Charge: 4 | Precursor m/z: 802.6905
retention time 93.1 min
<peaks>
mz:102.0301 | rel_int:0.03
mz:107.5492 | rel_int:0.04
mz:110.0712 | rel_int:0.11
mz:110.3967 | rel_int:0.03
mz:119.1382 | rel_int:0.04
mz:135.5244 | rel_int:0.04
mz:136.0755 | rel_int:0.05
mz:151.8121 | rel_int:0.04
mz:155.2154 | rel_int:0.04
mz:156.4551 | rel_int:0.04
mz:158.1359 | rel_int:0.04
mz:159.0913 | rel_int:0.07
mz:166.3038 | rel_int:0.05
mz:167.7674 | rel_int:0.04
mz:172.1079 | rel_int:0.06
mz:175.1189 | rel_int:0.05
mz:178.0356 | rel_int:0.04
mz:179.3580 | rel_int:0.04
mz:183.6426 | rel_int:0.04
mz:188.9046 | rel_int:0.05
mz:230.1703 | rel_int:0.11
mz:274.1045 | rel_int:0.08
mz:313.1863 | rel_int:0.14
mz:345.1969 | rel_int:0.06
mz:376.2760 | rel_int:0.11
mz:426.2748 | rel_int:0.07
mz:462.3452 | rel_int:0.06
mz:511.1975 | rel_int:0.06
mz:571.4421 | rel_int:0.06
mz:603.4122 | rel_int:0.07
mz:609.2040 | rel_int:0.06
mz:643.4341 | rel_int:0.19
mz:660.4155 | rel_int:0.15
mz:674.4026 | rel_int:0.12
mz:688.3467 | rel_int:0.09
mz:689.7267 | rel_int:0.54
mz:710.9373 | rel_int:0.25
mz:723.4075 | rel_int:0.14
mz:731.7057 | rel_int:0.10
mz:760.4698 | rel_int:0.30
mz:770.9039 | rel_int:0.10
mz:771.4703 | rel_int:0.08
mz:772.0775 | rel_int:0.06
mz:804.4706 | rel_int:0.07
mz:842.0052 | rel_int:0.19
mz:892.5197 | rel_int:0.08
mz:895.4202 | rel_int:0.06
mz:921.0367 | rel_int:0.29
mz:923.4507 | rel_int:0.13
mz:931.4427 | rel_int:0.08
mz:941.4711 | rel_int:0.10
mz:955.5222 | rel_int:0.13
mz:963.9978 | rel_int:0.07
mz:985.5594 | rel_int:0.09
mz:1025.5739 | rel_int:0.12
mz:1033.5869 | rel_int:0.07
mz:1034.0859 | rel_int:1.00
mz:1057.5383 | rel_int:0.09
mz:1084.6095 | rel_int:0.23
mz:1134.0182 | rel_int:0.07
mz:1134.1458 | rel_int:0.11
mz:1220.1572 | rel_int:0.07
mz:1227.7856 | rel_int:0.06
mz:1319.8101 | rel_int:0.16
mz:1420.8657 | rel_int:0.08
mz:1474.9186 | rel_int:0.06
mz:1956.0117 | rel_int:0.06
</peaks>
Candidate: QALLNQTGDVTPEGTYVTPFK(tmt)DAK(tmt)R
Reliability: confident
Mods: a TMT 6/10/11-plex tag on K21 and a TMT 6/10/11-plex tag on K24 | Formula: C137[13C]8H233N35[15N]2O44 | Monoisotopic mass: 3206.7341 Da | Error: -0.4 ppm | Share of listed intensity explained: 63% | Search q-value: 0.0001 | Taxon: Felis catus
Assignments:
y1	175.1189
y3	603.4122
y7	1319.8101
y7++	660.4155
y8	1420.8657
y8++	710.9373
y9++	760.4698
y10++	842.0052
y11++	892.5197
y12++	921.0367
y13++	985.5594
y14++	1034.0859
y14+++	689.7267
y15++	1084.6095
y15+++	723.4075
y16++	1134.1458
y18++	1220.1572
b3	313.1863
b4	426.2748
b9	941.4711
y14-NH3++	1025.5739
b9-H2O	923.4507
a2	172.1079
int TGD	274.1045
immonium Y	136.0755
tag ion	230.1703

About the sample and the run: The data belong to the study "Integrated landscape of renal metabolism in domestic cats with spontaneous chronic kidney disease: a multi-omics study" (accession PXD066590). Sample: Felis catus. The sample: material: kidney medulla. Digestion of the proteins employed trypsin. Recorded on Orbitrap Fusion Lumos.